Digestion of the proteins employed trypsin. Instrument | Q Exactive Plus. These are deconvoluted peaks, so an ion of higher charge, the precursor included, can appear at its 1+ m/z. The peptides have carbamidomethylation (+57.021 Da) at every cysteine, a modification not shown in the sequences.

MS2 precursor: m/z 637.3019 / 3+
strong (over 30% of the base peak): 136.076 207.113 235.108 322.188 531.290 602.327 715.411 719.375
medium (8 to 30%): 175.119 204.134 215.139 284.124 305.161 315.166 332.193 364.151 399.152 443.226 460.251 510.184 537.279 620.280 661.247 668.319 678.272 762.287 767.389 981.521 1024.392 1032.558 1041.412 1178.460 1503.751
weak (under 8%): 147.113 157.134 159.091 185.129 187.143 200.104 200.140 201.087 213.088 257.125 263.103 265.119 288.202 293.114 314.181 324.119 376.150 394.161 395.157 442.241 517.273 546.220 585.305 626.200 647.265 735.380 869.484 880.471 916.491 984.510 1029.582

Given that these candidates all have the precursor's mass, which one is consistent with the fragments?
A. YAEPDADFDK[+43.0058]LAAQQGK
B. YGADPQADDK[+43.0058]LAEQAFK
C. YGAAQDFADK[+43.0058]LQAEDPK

A.

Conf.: fairly high, 90%
Peak labels: 147.113 = y(1); 204.134 = y(2); 332.193 = y(3); 460.251 = y(4); 531.290 = y(5); 602.327 = y(6); 715.411 = y(7); 235.108 = b(2); 364.151 = b(3); 647.265 = b(6); 762.287 = b(7); 1024.392 = b(9); 314.181 = y(3)-H2O; 315.166 = y(3)-NH3; 442.241 = y(4)-H2O; 443.226 = y(4)-NH3; 585.305 = y(6)-NH3; 869.484 = y(8)-NH3; 984.510 = y(9)-NH3; 1178.460 = b(10)-NH3; 207.113 = a(2); 157.134 = int(LA-CO); 185.129 = int(LA); 200.104 = int(AQ); 201.087 = int(AE); 213.088 = int(PD); 257.125 = int(QQ); 263.103 = int(DF); 284.124 = int(PDA); 399.152 = int(PDAD); 546.220 = int(PDADF); 661.247 = int(PDADFD); 136.076 = imm(Y)